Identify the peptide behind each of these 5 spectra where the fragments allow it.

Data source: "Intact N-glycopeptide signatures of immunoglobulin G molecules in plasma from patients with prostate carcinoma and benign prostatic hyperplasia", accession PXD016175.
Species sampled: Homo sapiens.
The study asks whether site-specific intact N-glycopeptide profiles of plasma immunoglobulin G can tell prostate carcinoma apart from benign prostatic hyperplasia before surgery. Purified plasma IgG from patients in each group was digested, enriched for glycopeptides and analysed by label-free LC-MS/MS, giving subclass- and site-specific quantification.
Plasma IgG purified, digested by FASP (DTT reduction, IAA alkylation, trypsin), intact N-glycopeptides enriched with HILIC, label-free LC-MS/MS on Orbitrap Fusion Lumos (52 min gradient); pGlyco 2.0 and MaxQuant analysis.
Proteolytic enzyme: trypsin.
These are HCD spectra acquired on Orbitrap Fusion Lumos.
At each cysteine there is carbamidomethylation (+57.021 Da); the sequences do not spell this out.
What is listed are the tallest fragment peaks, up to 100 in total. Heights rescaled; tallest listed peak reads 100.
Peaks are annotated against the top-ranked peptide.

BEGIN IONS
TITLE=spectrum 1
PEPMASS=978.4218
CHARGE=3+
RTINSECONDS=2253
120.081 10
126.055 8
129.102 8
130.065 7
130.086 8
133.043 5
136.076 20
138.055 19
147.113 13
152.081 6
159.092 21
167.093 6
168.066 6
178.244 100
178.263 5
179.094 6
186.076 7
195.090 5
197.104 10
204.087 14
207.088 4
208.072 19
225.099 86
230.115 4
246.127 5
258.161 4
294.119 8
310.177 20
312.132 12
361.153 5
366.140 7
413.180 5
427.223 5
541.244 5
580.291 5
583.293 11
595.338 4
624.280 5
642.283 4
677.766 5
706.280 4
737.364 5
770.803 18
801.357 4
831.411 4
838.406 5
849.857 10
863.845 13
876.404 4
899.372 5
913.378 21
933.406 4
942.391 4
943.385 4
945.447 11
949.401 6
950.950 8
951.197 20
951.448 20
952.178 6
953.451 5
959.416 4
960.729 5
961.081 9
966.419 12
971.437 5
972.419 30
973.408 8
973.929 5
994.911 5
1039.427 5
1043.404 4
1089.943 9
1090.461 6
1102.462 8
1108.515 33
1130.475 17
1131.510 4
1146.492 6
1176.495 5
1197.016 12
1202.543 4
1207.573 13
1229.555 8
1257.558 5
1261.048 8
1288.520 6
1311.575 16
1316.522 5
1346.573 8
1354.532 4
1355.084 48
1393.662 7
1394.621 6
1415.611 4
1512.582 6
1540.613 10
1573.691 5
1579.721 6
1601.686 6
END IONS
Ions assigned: [(120.081, "immonium F"), (129.102, "y1-H2O"), (130.086, "y1-NH3"), (133.043, "immonium C(cam)"), (136.076, "immonium Y"), (147.113, "y1"), (159.092, "immonium W"), (197.104, "a2"), (207.088, "b2-H2O"), (225.099, "b2"), (230.115, "int TQ"), (294.119, "b3-H2O"), (310.177, "y2"), (312.132, "b3"), (413.180, "b4"), (541.244, "b5"), (583.293, "y4"), (624.280, "b6-H2O"), (642.283, "b6"), (677.766, "b12++"), (706.280, "b13++"), (737.364, "b7-H2O"), (770.803, "b14++"), (831.411, "y6"), (838.406, "b8-H2O"), (849.857, "y13-H2O++"), (863.845, "b15++"), (913.378, "b16++"), (945.447, "y7"), (959.416, "y15++"), (972.419, "parent-H2O+++"), (994.911, "b17++"), (1039.427, "y16++"), (1043.404, "b18-NH3++"), (1089.943, "y17++"), (1102.462, "b19++"), (1108.515, "y8"), (1146.492, "y18++"), (1197.016, "y19++"), (1207.573, "y9"), (1261.048, "y20++"), (1311.575, "y21++"), (1346.573, "y22-NH3++"), (1354.532, "b12"), (1355.084, "y22++"), (1393.662, "y10"), (1540.613, "b14"), (1579.721, "y12")]
Likeliest peptide: SHSTQTLTCNSDGEWVYNTFCIYK with a sodium ion in place of a proton (+21.982 Da) (unlocalised)
Confidence in the match: highly likely
Alternative assignments: none

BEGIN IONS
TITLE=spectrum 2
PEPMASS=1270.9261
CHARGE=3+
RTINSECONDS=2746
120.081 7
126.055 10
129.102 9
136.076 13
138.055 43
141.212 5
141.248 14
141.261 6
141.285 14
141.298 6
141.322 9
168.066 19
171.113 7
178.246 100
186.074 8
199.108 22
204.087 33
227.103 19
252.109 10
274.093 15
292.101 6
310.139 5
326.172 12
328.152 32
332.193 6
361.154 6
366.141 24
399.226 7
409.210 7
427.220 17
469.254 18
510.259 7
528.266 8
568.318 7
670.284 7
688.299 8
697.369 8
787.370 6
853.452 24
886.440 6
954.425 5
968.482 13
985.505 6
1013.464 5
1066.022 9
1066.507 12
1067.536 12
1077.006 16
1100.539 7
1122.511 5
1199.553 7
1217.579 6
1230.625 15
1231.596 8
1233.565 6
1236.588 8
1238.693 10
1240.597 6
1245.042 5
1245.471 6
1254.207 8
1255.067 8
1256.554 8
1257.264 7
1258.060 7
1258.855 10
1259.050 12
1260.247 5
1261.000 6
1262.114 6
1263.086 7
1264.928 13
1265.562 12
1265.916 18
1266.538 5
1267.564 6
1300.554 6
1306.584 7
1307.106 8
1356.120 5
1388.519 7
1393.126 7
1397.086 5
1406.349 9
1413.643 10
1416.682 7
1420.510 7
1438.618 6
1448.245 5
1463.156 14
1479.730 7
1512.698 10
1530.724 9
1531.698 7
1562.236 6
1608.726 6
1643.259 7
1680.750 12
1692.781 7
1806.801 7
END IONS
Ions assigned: [(120.081, "immonium F"), (129.102, "y1-H2O"), (136.076, "immonium Y"), (171.113, "a2"), (199.108, "b2"), (310.139, "b3-H2O"), (326.172, "int PEV"), (328.152, "b3"), (332.193, "y3"), (361.154, "int VTC"), (399.226, "a4"), (409.210, "b4-H2O"), (427.220, "b4"), (469.254, "y4"), (510.259, "b5-H2O"), (528.266, "b5"), (568.318, "y5"), (670.284, "b6-H2O"), (688.299, "b6"), (697.369, "y6"), (787.370, "b7"), (853.452, "y8"), (886.440, "b8"), (968.482, "y9"), (985.505, "b9"), (1066.022, "y18++"), (1067.536, "y10"), (1100.539, "b10"), (1230.625, "y11"), (1263.086, "y21++"), (1264.928, "parent-H2O+++"), (1306.584, "y22++"), (1356.120, "y23++"), (1413.643, "y24++"), (1416.682, "y12"), (1463.156, "y25++"), (1512.698, "y26++"), (1530.724, "y13"), (1562.236, "y27++"), (1680.750, "b15"), (1692.781, "y29++"), (1806.801, "y31++")]
Likeliest peptide: TPEVTCVVVDVSQEDPEVQFNWYVDGVEVHNAK with a sodium ion in place of a proton (+21.982 Da); the site is not settled
Confidence in the match: highly likely
Alternative assignments: none

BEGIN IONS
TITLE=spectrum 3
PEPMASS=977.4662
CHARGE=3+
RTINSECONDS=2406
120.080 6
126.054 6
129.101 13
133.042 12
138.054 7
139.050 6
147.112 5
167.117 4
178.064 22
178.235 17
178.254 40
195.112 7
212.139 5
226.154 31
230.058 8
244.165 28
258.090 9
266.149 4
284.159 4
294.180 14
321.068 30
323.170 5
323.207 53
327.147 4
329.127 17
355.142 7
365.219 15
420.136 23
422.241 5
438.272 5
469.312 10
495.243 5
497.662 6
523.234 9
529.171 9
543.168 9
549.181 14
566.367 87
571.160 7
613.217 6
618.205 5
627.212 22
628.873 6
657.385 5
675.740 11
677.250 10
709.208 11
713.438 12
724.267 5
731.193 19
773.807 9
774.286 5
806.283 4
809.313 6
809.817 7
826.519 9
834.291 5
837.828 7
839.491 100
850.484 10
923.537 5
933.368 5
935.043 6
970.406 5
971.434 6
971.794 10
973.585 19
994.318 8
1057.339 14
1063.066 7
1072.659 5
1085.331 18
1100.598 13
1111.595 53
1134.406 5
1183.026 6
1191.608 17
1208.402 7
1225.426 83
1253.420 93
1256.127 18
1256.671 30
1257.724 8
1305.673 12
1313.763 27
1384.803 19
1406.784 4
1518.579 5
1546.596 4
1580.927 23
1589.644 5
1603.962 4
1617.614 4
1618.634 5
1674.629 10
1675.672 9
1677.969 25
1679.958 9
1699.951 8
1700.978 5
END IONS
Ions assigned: -
Likeliest peptide: none found

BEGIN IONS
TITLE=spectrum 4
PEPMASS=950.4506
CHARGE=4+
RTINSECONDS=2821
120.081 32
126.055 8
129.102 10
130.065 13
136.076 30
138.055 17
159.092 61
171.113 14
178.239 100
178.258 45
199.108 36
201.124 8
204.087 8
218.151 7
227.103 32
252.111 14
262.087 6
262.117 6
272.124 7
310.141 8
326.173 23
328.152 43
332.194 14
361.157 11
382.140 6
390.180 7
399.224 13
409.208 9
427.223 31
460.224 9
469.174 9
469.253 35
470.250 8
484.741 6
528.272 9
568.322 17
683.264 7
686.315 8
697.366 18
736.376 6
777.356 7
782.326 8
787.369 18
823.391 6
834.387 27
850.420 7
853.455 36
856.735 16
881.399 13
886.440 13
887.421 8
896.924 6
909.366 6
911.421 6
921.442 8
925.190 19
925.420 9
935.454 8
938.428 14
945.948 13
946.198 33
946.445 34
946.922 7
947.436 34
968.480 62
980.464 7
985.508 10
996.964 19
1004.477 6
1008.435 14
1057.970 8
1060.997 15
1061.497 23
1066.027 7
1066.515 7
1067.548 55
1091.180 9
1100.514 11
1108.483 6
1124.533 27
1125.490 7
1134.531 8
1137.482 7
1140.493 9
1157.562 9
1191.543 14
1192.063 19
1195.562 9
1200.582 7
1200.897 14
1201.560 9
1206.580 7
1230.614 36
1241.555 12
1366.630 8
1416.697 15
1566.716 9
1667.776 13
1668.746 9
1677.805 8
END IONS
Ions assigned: [(120.081, "immonium F"), (129.102, "y1-H2O"), (136.076, "immonium Y"), (159.092, "immonium W"), (171.113, "a2"), (199.108, "b2"), (201.124, "y2-NH3"), (218.151, "y2"), (227.103, "int PE"), (252.111, "int HN"), (262.087, "int TC"), (262.117, "int FN"), (272.124, "int VDG"), (310.141, "b3-H2O"), (326.173, "int PEV"), (328.152, "b3"), (332.194, "y3"), (361.157, "int VTC"), (382.140, "int HED"), (390.180, "int QFN"), (399.224, "a4"), (409.208, "b4-H2O"), (427.223, "b4"), (460.224, "int VTCV"), (469.253, "y4"), (484.741, "y9++"), (528.272, "b5"), (568.322, "y5"), (686.315, "int PEVTCV"), (697.366, "y6"), (787.369, "b7"), (834.387, "b15++"), (853.455, "y8"), (886.440, "b8"), (938.428, "y24+++"), (945.948, "parent-NH3++++"), (946.198, "parent-NH3++++ iso1"), (946.445, "parent-NH3++++ iso2"), (947.436, "b17++"), (968.480, "y9"), (985.508, "b9"), (996.964, "b18++"), (1004.477, "y26+++"), (1060.997, "b19++"), (1061.497, "b19++ iso1"), (1066.027, "y18++"), (1067.548, "y10"), (1124.533, "y29+++"), (1134.531, "b20++"), (1157.562, "y30+++"), (1191.543, "b21++"), (1200.582, "y31+++"), (1230.614, "y11"), (1416.697, "y12"), (1667.776, "b15"), (1677.805, "y14")]
Likeliest peptide: TPEVTCVVVDVSHEDPEVQFNWYVDGVEVHNAK at M+1
Confidence in the match: highly likely
Alternative assignments: none
Backbone bonds with an ion: 22 of 32
Order taken from the database: T1-P2, C6-V7, D10-D15, P16-E17, G26-V27, A32-K33

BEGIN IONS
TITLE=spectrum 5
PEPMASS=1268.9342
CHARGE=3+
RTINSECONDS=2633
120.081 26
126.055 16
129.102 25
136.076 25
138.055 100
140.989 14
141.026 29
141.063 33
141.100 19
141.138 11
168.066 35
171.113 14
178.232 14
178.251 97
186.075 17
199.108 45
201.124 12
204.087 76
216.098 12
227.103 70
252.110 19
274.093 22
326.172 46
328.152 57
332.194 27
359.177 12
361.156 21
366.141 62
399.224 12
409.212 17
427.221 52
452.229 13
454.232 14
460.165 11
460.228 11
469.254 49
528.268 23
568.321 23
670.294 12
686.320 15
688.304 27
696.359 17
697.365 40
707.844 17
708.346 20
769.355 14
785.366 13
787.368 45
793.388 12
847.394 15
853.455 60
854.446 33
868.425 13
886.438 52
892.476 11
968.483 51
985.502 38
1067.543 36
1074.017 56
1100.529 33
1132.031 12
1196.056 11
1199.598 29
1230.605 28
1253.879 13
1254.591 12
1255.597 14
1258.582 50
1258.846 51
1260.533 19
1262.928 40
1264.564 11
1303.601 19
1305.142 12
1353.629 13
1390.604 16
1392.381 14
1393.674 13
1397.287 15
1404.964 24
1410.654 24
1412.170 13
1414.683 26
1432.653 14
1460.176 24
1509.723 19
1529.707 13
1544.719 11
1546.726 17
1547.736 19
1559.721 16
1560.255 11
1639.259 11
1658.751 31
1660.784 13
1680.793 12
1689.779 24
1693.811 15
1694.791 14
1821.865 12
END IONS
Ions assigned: [(120.081, "immonium F"), (129.102, "y1-H2O"), (136.076, "immonium Y"), (171.113, "a2"), (199.108, "b2"), (201.124, "y2-NH3"), (216.098, "int SQ"), (227.103, "int PE"), (252.110, "int HN"), (326.172, "int PEV"), (328.152, "b3"), (332.194, "y3"), (359.177, "int CVV"), (361.156, "int VTC"), (399.224, "a4"), (409.212, "b4-H2O"), (427.221, "b4"), (452.229, "y4-NH3"), (454.232, "int PEVQ"), (469.254, "y4"), (528.268, "b5"), (568.321, "y5"), (670.294, "b6-H2O"), (686.320, "int PEVTCV"), (688.304, "b6"), (697.365, "y6"), (707.844, "y12-H2O++"), (708.346, "y12-NH3++"), (769.355, "b7-H2O"), (787.368, "b7"), (847.394, "y14++"), (853.455, "y8"), (868.425, "b8-H2O"), (886.438, "b8"), (968.483, "y9"), (985.502, "b9"), (1067.543, "y10"), (1074.017, "y18++"), (1100.529, "b10"), (1196.056, "y20++"), (1199.598, "b11"), (1230.605, "y11"), (1262.928, "parent-H2O+++"), (1303.601, "y22++"), (1410.654, "y24++"), (1414.683, "b13"), (1460.176, "y25++"), (1509.723, "y26++"), (1529.707, "y13-NH3"), (1546.726, "y13"), (1547.736, "y13 iso1"), (1639.259, "y28++"), (1658.751, "b15"), (1680.793, "y29-H2O++"), (1689.779, "y29++"), (1693.811, "y14"), (1821.865, "y15")]
Likeliest peptide: TPEVTCVVVDVSQEDPEVQFNW[Oxidation]YVDGVEVHNAK
Confidence in the match: more likely than not
Alternative assignments: none